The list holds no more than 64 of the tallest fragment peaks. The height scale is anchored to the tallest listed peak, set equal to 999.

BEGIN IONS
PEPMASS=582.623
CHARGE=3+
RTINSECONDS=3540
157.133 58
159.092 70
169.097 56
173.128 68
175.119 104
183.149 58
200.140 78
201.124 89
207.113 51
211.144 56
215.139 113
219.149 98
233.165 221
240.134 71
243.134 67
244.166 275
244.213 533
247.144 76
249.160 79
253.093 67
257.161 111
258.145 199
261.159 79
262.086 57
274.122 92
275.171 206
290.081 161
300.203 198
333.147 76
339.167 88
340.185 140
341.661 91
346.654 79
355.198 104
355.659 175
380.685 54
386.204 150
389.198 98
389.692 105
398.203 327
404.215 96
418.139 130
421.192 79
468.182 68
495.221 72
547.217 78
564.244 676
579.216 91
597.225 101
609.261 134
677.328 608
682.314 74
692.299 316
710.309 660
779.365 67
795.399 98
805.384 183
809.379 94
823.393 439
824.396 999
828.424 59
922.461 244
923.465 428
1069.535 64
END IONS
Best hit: IEDHNTLVFLC[Carbamidomethyl]EQK (confidence 99%)
Organism: Entamoeba histolytica; Observed mass: 1744.847 Da; Order not fixed by the main ion series: I1-E2, D3-H4, Q13-K14
Labelled peaks:
mz,ion
275.17,y2
404.22,y3
564.24,y4
677.33,y5
339.17,y5^2
824.40,y6
923.47,y7
243.13,b2
495.22,b4
609.26,b5
710.31,b6
355.66,b6^2
823.39,b7
922.46,b8
1069.54,b9
257.16,y2-H2O
258.15,y2-NH3
386.20,y3-H2O
547.22,y4-NH3
692.30,b6-H2O
346.65,b6-H2O^2
805.38,b7-H2O
215.14,a2
682.31,a6
795.40,a7
219.15,int. VF-CO
233.17,int. FL-CO
247.14,int. VF
253.09,int. DH
261.16,int. FL
262.09,int. C[Carbamidomethyl]E-CO
274.12,int. LC[Carbamidomethyl]
290.08,int. C[Carbamidomethyl]E
418.14,int. C[Carbamidomethyl]EQ
421.19,int. FLC[Carbamidomethyl]
468.18,int. DHNT

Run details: Origin (species): Entamoeba histolytica HM-1:IMSS. Sample details: strain: HM-1:IMSS; material: trophozoites; genotype: empty vector (pEhEx-HA mock); treatment: DSP crosslinking; medium: BIS medium; extract: anti-HA co-immunoprecipitation eluate. Protein digestion was performed with trypsin. For these measurements the instrument was Orbitrap Fusion Lumos.